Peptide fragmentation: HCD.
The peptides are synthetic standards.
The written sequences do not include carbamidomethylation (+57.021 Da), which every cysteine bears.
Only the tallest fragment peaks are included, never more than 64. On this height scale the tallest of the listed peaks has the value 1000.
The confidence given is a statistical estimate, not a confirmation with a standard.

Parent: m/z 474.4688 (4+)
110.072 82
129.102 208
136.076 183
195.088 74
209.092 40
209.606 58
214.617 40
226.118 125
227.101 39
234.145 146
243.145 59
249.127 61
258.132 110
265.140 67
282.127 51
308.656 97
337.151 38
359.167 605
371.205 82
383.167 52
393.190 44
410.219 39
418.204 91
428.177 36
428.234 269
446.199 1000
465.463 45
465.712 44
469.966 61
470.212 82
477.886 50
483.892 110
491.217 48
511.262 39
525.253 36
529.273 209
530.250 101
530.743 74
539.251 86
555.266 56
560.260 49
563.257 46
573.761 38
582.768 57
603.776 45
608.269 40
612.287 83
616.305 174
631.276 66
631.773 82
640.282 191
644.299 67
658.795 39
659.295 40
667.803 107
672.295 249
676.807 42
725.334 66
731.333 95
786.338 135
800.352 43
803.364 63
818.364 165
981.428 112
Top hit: RSDSPENKYSDSTGHSK (confident, 99%)
Modified residues: none | Intensity explained: 82% | Bond coverage: 13 of 16
Peak identities: imm(H) at 110.072, y1-18 at 129.102, imm(Y) at 136.076, int GH at 195.088, int PE-18 at 209.092, y4^2 at 214.617, int PE at 227.101, y2 at 234.145, int NK at 243.145, y5^2 at 265.140, y6^2 at 308.656, b3 at 359.167, y3 at 371.205, int STGH at 383.167, y4-18 at 410.219, a4 at 418.204, int SPEN at 428.177, b4 at 446.199, prec-18^4 at 469.966, prec-17^4 at 470.212, y13^3 at 483.892, y9^2 at 491.217, y5-18 at 511.262, y5 at 529.273, b9-18^2 at 530.250, b9-17^2 at 530.743, b9^2 at 539.251, y10^2 at 555.266, b10-18^2 at 573.761, b10^2 at 582.768, y11-17^2 at 603.776, y11^2 at 612.287, y6 at 616.305, b11-18^2 at 631.276, b11-17^2 at 631.773, b11^2 at 640.282, a6 at 644.299, y12-18^2 at 667.803, b6 at 672.295, y12^2 at 676.807, y13^2 at 725.334, y7 at 731.333, b7 at 786.338, y8-18 at 800.352, y8 at 818.364, y9 at 981.428